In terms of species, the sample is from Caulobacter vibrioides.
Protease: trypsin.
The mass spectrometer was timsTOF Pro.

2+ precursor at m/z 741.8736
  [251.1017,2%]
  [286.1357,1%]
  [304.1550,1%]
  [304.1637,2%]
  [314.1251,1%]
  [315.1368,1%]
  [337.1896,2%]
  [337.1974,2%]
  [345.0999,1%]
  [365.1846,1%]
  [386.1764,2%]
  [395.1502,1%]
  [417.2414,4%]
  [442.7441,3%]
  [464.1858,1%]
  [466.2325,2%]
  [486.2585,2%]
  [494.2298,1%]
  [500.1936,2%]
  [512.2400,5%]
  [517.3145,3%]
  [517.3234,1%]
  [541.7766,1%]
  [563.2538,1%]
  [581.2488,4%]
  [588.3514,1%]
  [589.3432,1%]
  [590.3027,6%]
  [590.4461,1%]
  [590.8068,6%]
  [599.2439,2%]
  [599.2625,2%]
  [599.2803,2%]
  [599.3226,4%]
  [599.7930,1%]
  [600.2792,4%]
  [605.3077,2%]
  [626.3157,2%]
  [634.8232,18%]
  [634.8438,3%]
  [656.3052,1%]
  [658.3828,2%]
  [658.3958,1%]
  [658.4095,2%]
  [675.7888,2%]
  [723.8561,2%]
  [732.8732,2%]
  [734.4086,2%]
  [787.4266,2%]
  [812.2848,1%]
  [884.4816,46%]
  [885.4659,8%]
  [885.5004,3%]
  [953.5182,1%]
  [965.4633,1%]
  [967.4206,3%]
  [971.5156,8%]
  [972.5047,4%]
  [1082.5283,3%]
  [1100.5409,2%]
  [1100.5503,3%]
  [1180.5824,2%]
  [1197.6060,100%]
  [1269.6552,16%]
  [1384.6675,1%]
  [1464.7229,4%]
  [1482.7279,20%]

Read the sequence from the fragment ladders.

For the precursor at m/z 741.8736 in charge state 2+, the neutral mass is 1481.733 Da.

y fragments, read from the C-terminus, starting with one water and one proton (19.018):
y2 304.1637: +285.1459 = tentatively E + R, or V + W, order unknown
y3 417.2414: +113.0777 = L/I
y ion 658.3828: +241.1414 = tentatively L/I + Q, order unknown
y ion 787.4266: +129.0438 = E
y ion 884.4816: +97.0550 = P
y ion 971.5156: +87.0340 = S
y ion 1100.5503: +129.0347 = E
y ion 1197.6060: +97.0557 = P
Step from the final y ion to the whole peptide (MH+): 285.13 = tentatively E + R, or V + W, order unknown

b-ion ladder, read starting at the N-terminus, from a single proton (1.007):
b ion 286.1357: +285.1284 = tentatively E + R, or V + W, order unknown
b ion 512.2400: +226.1043 = tentatively E + P, order unknown
b ion 599.2625: +87.0225 = S
b ion 967.4206: +368.1581 = a gap (residues unknown)

b 967.4206 plus y 658.3828 differs from the neutral mass plus two protons by 142.06 = maybe A + A
b 967.4206 plus y 417.2414 differs from the neutral mass plus two protons by 99.09 = V

These steps get as far as [285.1284 Da]PESPE[142.06 Da]VL[285.1459 Da], leaving the gaps open. Leu and Ile weigh the same, so both are written L.

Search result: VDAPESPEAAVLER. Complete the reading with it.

285.1284: VDA, 285.132 by calculation
142.06: AA, 142.074 by calculation
285.1459: ER, 285.144 by calculation
The peptide's calculated mass is 1481.736 Da.

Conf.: confident, 99%
Fragment ions: 286.1357 b(3) | 304.1637 y(2) | 365.1846 b(4)-H2O | 417.2414 y(3) | 442.7441 y(8)++ | 486.2585 y(9)++ | 494.2298 b(5)-H2O | 512.2400 b(5) | 541.7766 y(10)-H2O++ | 581.2488 b(6)-H2O | 590.3027 y(11)-H2O++ | 590.8068 y(11)-H2O++ iso1 | 599.2625 b(6) | 626.3157 y(12)-NH3++ | 634.8232 y(12)++ | 658.3828 y(6) | 732.8732 p-H2O++ | 787.4266 y(7) | 884.4816 y(8) | 953.5182 y(9)-H2O | 967.4206 b(10) | 971.5156 y(9) | 1082.5283 y(10)-H2O | 1100.5503 y(10) | 1180.5824 y(11)-NH3 | 1197.6060 y(11) | 1482.7279 p